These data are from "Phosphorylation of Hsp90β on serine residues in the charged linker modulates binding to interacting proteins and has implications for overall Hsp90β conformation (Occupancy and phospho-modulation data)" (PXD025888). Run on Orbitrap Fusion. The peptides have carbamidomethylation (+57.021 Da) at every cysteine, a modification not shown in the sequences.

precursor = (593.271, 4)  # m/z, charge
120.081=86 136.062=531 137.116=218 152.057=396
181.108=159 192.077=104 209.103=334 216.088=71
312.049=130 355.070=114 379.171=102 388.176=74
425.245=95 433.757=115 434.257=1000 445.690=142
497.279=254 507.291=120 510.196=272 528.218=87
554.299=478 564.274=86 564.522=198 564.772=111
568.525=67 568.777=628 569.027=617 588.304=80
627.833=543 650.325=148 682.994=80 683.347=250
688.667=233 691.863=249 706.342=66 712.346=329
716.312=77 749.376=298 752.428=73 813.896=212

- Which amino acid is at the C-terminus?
  R, that is, arginine.

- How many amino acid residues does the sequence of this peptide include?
  Residues: 20.

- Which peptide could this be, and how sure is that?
    HADGEK[Label:13C(6)15N(2)]EDQFNGS[Phospho]PPR[Label:13C(6)15N(4)]PQPR[Label:13C(6)15N(4)]	0.99

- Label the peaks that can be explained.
  - immonium F, 120.081
- a2, 181.108
- b2, 209.103
- b7-H2O^2, 379.171
- b7^2, 388.176
- y7^2, 434.257
- b8^2, 445.690
- y9-H3PO4^2, 497.279
- y4, 507.291
- b5, 510.196
- internal S[Phospho]PPR[Label:13C(6)15N(4)], 528.218
- y10-H3PO4^2, 554.299
- precursor-H3PO4^4, 568.777
- precursor-H3PO4^4 13C, 569.027
- y11-H3PO4^2, 627.833
- y12-H3PO4^2, 691.863
- y13-H3PO4^2, 749.376
- y14-H3PO4^2, 813.896